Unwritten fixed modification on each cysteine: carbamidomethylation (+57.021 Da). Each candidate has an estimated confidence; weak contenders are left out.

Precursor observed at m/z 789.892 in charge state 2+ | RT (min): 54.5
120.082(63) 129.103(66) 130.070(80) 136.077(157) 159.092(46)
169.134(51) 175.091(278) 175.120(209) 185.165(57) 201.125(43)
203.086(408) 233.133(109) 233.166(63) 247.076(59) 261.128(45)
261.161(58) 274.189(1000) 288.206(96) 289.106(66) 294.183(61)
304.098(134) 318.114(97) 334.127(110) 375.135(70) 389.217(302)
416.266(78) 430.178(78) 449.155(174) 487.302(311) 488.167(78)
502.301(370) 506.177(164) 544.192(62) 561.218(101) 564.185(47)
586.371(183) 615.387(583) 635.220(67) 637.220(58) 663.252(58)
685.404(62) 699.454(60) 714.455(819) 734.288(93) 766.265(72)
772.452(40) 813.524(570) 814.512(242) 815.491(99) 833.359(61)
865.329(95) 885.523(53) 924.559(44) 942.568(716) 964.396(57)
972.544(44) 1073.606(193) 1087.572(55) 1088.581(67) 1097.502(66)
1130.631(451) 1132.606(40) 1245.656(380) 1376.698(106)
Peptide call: MAMDGMEVVILDVR
Reliability: 99%
Runners-up: none
Theoretical neutral mass: 1577.7616 Da
Explained intensity: 72%
Protein match: DDB1- and CUL4-associated factor 7 (DCAF7, P61962)
Position in protein: 240-253
Fragment annotation:
120.082(63)[?] 129.103(66)[?] 130.070(80)[?] 136.077(157)[?] 159.092(46)[?]
169.134(51)[?] 175.091(278)[a2] 175.120(209)[y1] 185.165(57)[?] 201.125(43)[?]
203.086(408)[b2] 233.133(109)[?] 233.166(63)[?] 247.076(59)[internal MD] 261.128(45)[?]
261.161(58)[?] 274.189(1000)[y2] 288.206(96)[?] 289.106(66)[?] 294.183(61)[?]
304.098(134)[internal MDG] 318.114(97)[internal AMD] 334.127(110)[b3] 375.135(70)[internal AMDG] 389.217(302)[y3]
416.266(78)[?] 430.178(78)[?] 449.155(174)[b4] 487.302(311)[?] 488.167(78)[b5-H2O]
502.301(370)[y4] 506.177(164)[b5] 544.192(62)[?] 561.218(101)[?] 564.185(47)[?]
586.371(183)[?] 615.387(583)[y5] 635.220(67)[?] 637.220(58)[b6] 663.252(58)[?]
685.404(62)[?] 699.454(60)[?] 714.455(819)[y6] 734.288(93)[?] 766.265(72)[b7]
772.452(40)[?] 813.524(570)[y7] 814.512(242)[?] 815.491(99)[?] 833.359(61)[?]
865.329(95)[b8] 885.523(53)[?] 924.559(44)[y8-H2O] 942.568(716)[y8] 964.396(57)[b9]
972.544(44)[?] 1073.606(193)[y9] 1087.572(55)[?] 1088.581(67)[?] 1097.502(66)[?]
1130.631(451)[y10] 1132.606(40)[?] 1245.656(380)[y11] 1376.698(106)[y12]

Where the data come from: Sample source (organism): Homo sapiens. Fragmented using HCD.